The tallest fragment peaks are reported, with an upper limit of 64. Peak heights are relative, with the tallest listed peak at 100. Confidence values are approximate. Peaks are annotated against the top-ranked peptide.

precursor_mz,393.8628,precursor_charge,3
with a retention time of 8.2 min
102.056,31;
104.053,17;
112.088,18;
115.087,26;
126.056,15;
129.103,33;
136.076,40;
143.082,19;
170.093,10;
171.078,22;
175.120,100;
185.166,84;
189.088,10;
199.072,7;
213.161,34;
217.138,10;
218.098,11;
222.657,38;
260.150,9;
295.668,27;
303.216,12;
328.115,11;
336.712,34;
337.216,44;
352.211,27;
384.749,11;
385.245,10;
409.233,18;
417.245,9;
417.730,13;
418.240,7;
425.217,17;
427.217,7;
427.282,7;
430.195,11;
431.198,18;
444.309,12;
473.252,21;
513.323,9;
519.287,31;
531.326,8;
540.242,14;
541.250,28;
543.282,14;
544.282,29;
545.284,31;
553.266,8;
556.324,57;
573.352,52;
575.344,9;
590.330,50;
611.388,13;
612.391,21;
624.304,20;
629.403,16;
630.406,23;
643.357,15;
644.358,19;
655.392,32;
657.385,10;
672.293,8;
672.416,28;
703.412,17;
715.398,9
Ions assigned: 102.056 = a1; 104.053 = imm(M); 112.088 = imm(R-17); 175.120 = y1; 189.088 = a2; 199.072 = b2-18; 260.150 = y4^2; 295.668 = y5^2; 303.216 = y2; 328.115 = b3-18; 352.211 = y6^2; 417.730 = y7^2; 473.252 = y8-18^2; 519.287 = y4; 590.330 = y5; 703.412 = y6
Assignment: ESEMLASEKR (99%)
Mods: none
Molecular formula: C47H82N14O19S
Theoretical neutral mass: 1178.5601 Da
Share of listed intensity explained: 28%
Bond coverage: 6 of 9
Source protein: Ribonuclease Y (rny, A0A4P6HP30)
Location: 108-117
Neutral mass: 1178.567 Da
Residues the ladder does not order: E1-E3, S7-E8

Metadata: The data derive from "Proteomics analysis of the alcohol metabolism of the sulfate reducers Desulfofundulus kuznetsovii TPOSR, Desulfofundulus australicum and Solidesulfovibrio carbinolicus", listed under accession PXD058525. The sample: material: cells; genotype: wild type; treatment: electron donor: ethanol; dose: 20 mM; medium: sulfate basal medium with cobalt and vitamin B12; time: mid-exponential phase. Protein digestion was performed with trypsin. The instrument in this experiment was Orbitrap Exploris 480; ions were fragmented by HCD.